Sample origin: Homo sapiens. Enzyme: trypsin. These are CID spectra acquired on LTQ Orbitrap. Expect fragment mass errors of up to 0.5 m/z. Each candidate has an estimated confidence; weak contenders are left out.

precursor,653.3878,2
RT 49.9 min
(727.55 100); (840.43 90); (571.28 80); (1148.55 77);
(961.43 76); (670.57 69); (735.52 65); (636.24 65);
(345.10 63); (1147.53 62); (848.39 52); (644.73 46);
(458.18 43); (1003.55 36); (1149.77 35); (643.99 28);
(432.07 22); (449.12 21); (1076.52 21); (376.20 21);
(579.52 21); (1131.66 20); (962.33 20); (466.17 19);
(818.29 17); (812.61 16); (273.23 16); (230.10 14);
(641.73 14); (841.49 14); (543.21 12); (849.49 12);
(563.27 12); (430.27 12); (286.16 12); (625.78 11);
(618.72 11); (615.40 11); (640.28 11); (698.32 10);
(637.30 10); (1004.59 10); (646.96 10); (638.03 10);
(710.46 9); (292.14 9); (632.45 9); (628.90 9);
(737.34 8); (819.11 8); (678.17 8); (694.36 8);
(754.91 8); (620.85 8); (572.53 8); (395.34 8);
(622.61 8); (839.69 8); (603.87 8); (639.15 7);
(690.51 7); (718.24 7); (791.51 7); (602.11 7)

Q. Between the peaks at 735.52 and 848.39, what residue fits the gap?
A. Subtraction gives 112.87, which matches the residue mass of leucine or isoleucine (L/I) (113.08).

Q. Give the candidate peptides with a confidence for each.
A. (tmt)-DLLVGIYQR
Reliability: 99%
Other contenders: none

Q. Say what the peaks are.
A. 466.17: y3, 636.24: y5, 735.52: y6, 848.39: y7, 961.43: y8, 345.10: b1, 458.18: b2, 571.28: b3, 840.43: b6, 1003.55: b7, 1131.66: b8, 449.12: y3-17, 718.24: y6-17, 430.27: a2, 543.21: a3, 644.73: precursor-18^2, 637.30: y5 iso1, 841.49: b6 iso1, 849.49: y7 iso1, 962.33: y8 iso1, 1004.59: b7 iso1

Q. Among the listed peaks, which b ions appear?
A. b1, b2, b3, b6, b7 and b8.